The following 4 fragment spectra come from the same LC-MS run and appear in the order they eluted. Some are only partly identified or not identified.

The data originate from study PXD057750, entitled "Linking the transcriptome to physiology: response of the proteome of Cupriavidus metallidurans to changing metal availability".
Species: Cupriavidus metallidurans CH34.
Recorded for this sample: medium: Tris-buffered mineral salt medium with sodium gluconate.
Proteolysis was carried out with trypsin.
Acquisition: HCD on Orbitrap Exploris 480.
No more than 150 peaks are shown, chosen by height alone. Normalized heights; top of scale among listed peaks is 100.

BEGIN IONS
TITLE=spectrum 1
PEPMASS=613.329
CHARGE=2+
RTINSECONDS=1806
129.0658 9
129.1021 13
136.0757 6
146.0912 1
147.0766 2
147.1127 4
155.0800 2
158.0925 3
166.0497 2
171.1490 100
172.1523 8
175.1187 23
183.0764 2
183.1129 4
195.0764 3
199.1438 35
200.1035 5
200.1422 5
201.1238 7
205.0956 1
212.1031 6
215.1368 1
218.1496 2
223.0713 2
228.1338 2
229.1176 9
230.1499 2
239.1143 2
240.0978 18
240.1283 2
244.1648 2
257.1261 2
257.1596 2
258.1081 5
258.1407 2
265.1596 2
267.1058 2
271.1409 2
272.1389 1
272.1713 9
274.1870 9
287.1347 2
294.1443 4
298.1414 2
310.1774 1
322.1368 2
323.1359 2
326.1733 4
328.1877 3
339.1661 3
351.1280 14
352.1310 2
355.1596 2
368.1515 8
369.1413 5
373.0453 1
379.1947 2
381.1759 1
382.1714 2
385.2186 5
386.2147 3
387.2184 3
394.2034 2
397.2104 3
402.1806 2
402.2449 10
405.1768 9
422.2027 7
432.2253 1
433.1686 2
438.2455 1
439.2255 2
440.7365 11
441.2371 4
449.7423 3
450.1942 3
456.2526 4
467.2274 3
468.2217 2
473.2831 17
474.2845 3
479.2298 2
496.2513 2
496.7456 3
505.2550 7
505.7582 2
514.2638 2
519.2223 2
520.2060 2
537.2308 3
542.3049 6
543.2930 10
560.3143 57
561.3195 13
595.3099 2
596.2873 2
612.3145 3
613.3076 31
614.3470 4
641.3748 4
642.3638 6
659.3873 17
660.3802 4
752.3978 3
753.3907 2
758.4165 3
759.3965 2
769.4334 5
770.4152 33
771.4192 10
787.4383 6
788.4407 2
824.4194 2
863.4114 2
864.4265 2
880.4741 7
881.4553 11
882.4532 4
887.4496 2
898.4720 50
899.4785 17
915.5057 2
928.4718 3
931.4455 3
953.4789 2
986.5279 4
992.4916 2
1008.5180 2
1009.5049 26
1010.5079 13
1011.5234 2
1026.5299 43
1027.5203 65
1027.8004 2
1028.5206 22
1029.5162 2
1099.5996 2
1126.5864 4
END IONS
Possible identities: {"VVEQ[-17.0265]QVSAQVR": "favoured", "VVEQQ[-17.0265]VSAQVR": "outside chance"}
Positional isomers that this scan does not fully resolve.
Observed mass: 1224.643 Da
Explained peaks (first sequence):
y(1)-NH3 158.0925
a(2) 171.1490
a(2) isotope 172.1523
y(1) 175.1187
b(2) 199.1438
int. AQ 200.1035
int. VE-CO 201.1238
int. Q[-17.0265]Q-CO 212.1031
int. QV 228.1338
int. VE 229.1176
int. Q[-17.0265]Q 240.0978
y(2)-NH3 257.1596
y(2) 274.1870
int. SAQ 287.1347
b(3)-H2O 310.1774
b(3) 328.1877
int. Q[-17.0265]QV 339.1661
int. EQ[-17.0265]Q-H2O 351.1280
int. EQ[-17.0265]Q-H2O isotope 352.1310
int. EQ[-17.0265]Q 369.1413
y(3)-NH3 385.2186
y(3) 402.2449
b(4) 439.2255
y(8)-H2O^2 440.7365
y(8)-H2O^2 isotope 441.2371
y(8)^2 449.7423
y(4)-NH3 456.2526
y(4) 473.2831
y(4) isotope 474.2845
y(9)-H2O^2 505.2550
y(9)-H2O^2 isotope 505.7582
y(9)^2 514.2638
y(5)-H2O 542.3049
y(5)-NH3 543.2930
y(5) 560.3143
y(5) isotope 561.3195
y(6)-H2O 641.3748
y(6)-NH3 642.3638
y(6) 659.3873
b(7) 753.3907
y(7)-H2O 769.4334
y(7)-NH3 770.4152
y(7)-NH3 isotope 771.4192
y(7) 787.4383
y(7) isotope 788.4407
b(8) 824.4194
y(8)-H2O 880.4741
y(8)-NH3 881.4553
y(8)-NH3 isotope 882.4532
y(8) 898.4720
y(8) isotope 899.4785
y(9)-H2O 1009.5049
y(9)-H2O isotope 1010.5079
y(9) 1027.5203
y(9) isotope 1028.5206
y(9) 2nd isotope 1029.5162
y(10) 1126.5864

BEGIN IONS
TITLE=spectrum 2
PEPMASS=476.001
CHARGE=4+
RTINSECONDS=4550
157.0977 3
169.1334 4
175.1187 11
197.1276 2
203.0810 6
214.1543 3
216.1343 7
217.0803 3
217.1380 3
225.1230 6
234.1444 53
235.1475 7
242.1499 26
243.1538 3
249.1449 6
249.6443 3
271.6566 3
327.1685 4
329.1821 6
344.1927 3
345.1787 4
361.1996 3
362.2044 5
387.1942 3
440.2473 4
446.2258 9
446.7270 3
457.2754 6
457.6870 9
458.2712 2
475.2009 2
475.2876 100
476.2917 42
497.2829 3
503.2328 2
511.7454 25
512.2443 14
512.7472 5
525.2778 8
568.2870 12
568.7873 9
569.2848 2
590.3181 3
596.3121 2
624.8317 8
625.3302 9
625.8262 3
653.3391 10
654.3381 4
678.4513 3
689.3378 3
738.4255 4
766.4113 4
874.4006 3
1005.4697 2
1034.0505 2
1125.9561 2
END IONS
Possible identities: {"N[+0.9840]GRPVQLLMGQYRPDR": "probable"}
Observed mass: 1899.975 Da
Explained peaks:
y(1) 175.1187
b(6)^2 327.1685
y(5)-NH3^2 345.1787
y(3) 387.1942
b(8)^2 440.2473
y(7)^2 446.2258
y(7)^2 isotope 446.7270
a(5) 497.2829
y(8)-NH3^2 503.2328
y(8)^2 511.7454
y(8)^2 isotope 512.2443
y(8)^2 2nd isotope 512.7472
b(5) 525.2778
y(9)^2 568.2870
y(9)^2 isotope 568.7873
y(9)^2 2nd isotope 569.2848
y(10)^2 624.8317
y(10)^2 isotope 625.3302
y(10)^2 2nd isotope 625.8262
b(6) 653.3391
b(6) isotope 654.3381
y(5)-NH3 689.3378
a(7) 738.4255
b(7) 766.4113
y(7)-NH3 874.4006
y(8)-NH3 1005.4697

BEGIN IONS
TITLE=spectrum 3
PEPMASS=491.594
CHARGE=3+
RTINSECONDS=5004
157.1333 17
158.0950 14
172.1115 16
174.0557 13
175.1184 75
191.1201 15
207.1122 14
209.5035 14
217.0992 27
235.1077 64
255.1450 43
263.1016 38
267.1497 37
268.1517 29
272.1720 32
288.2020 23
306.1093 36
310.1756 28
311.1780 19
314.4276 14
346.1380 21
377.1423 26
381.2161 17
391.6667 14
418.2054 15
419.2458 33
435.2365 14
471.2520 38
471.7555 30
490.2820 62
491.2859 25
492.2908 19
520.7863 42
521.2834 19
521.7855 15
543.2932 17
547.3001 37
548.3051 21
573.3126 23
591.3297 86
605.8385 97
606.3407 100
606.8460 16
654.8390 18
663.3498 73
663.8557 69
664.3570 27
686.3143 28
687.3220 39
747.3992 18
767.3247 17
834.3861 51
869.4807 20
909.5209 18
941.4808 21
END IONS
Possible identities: {"FDGLVH[+57.0215]SIGFAPR": "favoured"}
Observed mass: 1471.760 Da
Explained peaks:
y(1)-NH3 158.0950
y(3)^2 172.1115
y(1) 175.1184
a(2) 235.1077
y(2)-NH3 255.1450
b(2) 263.1016
y(2) 272.1720
y(8)^2 471.2520
y(8)^2 isotope 471.7555
y(9)^2 520.7863
y(9)^2 isotope 521.2834
y(9)^2 2nd isotope 521.7855
y(5) 547.3001
y(5) isotope 548.3051
y(11)^2 605.8385
y(11)^2 isotope 606.3407
y(11)^2 2nd isotope 606.8460
y(12)-NH3^2 654.8390
y(12)^2 663.3498
y(12)^2 isotope 663.8557
y(12)^2 2nd isotope 664.3570

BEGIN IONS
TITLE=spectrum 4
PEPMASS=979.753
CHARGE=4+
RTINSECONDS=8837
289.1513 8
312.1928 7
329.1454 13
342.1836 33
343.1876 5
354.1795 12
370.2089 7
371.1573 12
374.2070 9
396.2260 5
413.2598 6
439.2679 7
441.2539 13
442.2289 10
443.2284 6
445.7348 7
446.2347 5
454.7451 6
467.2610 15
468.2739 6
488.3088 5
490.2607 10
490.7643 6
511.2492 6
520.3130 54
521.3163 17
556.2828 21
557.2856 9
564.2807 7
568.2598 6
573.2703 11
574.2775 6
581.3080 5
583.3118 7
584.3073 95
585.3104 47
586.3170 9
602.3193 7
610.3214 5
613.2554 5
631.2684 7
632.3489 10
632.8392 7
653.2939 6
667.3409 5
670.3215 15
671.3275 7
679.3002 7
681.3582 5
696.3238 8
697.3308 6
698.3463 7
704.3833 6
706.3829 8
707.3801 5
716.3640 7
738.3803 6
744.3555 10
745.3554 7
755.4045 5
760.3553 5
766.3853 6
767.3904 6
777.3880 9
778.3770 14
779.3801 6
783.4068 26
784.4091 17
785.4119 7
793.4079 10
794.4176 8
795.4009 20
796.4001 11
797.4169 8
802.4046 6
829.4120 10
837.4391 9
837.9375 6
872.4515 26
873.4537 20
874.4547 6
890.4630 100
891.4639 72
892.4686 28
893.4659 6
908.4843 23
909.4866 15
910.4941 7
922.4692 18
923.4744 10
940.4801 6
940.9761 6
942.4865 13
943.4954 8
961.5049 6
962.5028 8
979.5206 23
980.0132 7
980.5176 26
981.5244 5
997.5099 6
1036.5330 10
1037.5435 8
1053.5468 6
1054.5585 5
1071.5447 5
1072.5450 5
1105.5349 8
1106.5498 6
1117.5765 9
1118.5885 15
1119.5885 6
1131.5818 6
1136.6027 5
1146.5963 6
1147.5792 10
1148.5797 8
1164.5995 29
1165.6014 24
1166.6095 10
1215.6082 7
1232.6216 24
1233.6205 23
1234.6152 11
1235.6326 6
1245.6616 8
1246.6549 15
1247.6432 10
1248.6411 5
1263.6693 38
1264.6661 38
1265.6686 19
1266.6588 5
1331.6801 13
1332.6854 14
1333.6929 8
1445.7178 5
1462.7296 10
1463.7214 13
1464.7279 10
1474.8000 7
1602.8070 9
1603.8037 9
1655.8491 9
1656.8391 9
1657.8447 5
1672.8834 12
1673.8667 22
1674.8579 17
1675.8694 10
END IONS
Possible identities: {"VVGGQC[+57.0215]VELYPDKPIYDIPAVPIC[+57.0215]TGQELTDN[+0.9840]LLK": "favoured"}
Observed mass: 3914.983 Da
Explained peaks:
b(5) 441.2539
y(4) 488.3088
y(6) 704.3833
y(14)-NH3^2 793.4079
b(9) 942.4865
b(9) isotope 943.4954
b(10) 1105.5349
y(10) 1131.5818
y(11)-NH3 1215.6082
y(11) 1232.6216
y(11) isotope 1233.6205
y(11) 2nd isotope 1234.6152
b(13) 1445.7178
y(14) 1602.8070
y(14) isotope 1603.8037
b(15) 1655.8491
b(15) isotope 1656.8391
b(15) 2nd isotope 1657.8447